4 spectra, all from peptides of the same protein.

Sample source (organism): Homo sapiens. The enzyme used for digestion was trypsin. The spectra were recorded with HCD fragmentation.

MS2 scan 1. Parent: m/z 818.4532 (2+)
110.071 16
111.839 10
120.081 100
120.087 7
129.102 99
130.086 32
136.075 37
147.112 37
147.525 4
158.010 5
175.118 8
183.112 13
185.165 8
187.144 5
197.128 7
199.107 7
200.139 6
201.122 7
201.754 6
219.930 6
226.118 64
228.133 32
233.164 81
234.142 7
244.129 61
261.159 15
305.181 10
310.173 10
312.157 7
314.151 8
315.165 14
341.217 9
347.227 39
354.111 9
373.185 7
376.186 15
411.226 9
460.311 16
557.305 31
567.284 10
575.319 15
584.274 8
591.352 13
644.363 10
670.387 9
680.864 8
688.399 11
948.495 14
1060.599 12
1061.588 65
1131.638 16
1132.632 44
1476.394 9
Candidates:
  FLDKALELN[Deamidated]MLSLK (99%)
Fragment matches:
immonium F	120.08
y1-H2O+	129.10
y1-NH3+	130.09
y1+	147.11
LS-H2O internal	183.11
KA internal	200.14
LS internal	201.12
a2+	233.16
DK internal	244.13
b2+	261.16
DKA internal	315.17
y3+	347.23
b3+	376.19
y4+	460.31
b5-H2O+	557.31
b5+	575.32
y5+	591.35
b6-H2O+	670.39
b6+	688.40
y9+	1061.59
y10+	1132.63

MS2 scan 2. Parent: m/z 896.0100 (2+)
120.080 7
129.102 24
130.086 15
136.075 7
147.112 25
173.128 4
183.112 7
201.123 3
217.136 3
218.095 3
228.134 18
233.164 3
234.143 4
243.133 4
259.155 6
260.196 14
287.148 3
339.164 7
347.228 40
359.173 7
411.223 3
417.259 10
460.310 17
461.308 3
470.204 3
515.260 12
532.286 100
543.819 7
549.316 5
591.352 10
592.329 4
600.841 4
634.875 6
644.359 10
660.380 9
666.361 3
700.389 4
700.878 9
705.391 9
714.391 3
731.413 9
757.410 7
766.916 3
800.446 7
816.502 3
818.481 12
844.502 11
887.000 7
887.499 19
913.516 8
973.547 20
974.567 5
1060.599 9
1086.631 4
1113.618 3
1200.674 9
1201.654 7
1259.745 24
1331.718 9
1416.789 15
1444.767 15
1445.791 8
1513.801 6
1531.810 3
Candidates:
  RFLDKALELNMLSLK (99%)
Fragment matches:
immonium F	120.08
y1-H2O+	129.10
y1-NH3+	130.09
y1+	147.11
LS-CO internal	173.13
LS-H2O internal	183.11
LS internal	201.12
LN internal	228.13
LE internal	243.13
y2+	260.20
b2-NH3+	287.15
y3+	347.23
LNM internal	359.17
b3+	417.26
y4+	460.31
b4-NH3+	515.26
b4+	532.29
b9++	543.82
y5+	591.35
b10-NH3++	592.33
b10++	600.84
b5+	660.38
b11++	666.36
y6+	705.39
b6-NH3+	714.39
b6+	731.41
b13-H2O++	757.41
a7+	816.50
y7+	818.48
b7+	844.50
parent-H2O++	887.00
parent-NH3++	887.50
b8+	973.55
y9+	1060.60
b9+	1086.63
y10-H2O+	1113.62
b10+	1200.67
y11+	1259.75
b11+	1331.72
b13-H2O+	1513.80
b13+	1531.81

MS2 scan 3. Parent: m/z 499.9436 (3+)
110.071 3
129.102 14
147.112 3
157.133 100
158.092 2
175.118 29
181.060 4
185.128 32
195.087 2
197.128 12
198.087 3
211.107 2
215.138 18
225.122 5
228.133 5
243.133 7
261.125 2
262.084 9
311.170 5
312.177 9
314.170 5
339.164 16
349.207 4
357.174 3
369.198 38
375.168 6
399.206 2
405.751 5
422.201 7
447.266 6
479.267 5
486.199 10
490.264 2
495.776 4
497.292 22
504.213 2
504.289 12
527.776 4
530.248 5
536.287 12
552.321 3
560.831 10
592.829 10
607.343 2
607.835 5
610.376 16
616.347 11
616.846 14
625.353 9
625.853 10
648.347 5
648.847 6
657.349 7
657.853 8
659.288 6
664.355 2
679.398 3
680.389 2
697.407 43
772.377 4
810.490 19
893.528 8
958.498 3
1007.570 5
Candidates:
  ALELNM[Oxidation]LSLKGHR (99%)
Fragment matches:
immonium H	110.07
a2+	157.13
y1-NH3+	158.09
y1+	175.12
b2+	185.13
GH internal	195.09
LE-CO internal	215.14
LE-H2O internal	225.12
LN internal	228.13
LE internal	243.13
M[Oxidation]L internal	261.13
NM[Oxidation] internal	262.08
y2+	312.18
b3+	314.17
ELN-H2O internal	339.16
y6++	349.21
ELN internal	357.17
y3+	369.20
LNM[Oxidation] internal	375.17
y7++	405.75
y8-CH4SO++	447.27
y8++	479.27
y4+	497.29
ELNM[Oxidation] internal	504.21
y9-CH4SO++	504.29
y9-NH3++	527.78
y9++	536.29
y10-CH4SO++	560.83
y10++	592.83
y5+	610.38
y11-CH4SO++	625.35
y11-CH4SO++ M+1	625.85
y11-H2O++	648.35
y11-H2O++ M+1	648.85
y11++	657.35
y11++ M+1	657.85
y6-H2O+	679.40
y6+	697.41
y7+	810.49
y8-CH4SO+	893.53
y9-CH4SO+	1007.57

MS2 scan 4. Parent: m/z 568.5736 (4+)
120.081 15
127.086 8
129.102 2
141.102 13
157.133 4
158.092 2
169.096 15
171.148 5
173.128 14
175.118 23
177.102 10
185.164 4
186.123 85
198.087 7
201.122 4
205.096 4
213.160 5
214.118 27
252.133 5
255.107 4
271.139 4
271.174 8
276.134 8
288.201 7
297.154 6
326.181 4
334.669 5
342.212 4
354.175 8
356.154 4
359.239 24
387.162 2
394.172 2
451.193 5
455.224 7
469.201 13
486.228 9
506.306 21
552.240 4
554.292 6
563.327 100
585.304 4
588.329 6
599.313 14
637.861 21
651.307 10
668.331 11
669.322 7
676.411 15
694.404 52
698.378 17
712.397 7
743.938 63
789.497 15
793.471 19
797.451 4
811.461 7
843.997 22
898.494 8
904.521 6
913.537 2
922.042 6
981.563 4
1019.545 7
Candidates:
  NVGSAGVTVVIVRDDLLGFALR (99%)
Fragment matches:
immonium F	120.08
y1-NH3+	158.09
VT-CO internal	173.13
y1+	175.12
GF-CO internal	177.10
VI-CO internal	185.16
a2+	186.12
VT internal	201.12
GF internal	205.10
VI internal	213.16
b2+	214.12
b3+	271.14
y2-NH3+	271.17
GFA internal	276.13
y2+	288.20
y3-NH3+	342.21
y3+	359.24
RDD internal	387.16
b6-NH3+	469.20
b6+	486.23
y4+	506.31
y5+	563.33
y10++	588.33
y11++	637.86
b8-H2O+	668.33
b8-NH3+	669.32
y6+	676.41
y12++	694.40
y13++	743.94
y7+	789.50
y14++	793.47
y15++	844.00
y8+	904.52
y17++	922.04
y9+	1019.55

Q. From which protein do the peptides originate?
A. Phosphoserine aminotransferase (PSAT1, Q9Y617).

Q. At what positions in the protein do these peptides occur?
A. NVGSAGVTVVIVRDDLLGFALR (201-222), RFLDKALELNMLSLK (319-333), FLDKALELNMLSLK (320-333), ALELNMLSLKGHR (324-336).

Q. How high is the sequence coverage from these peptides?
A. 40 of 370 residues, which is 11%.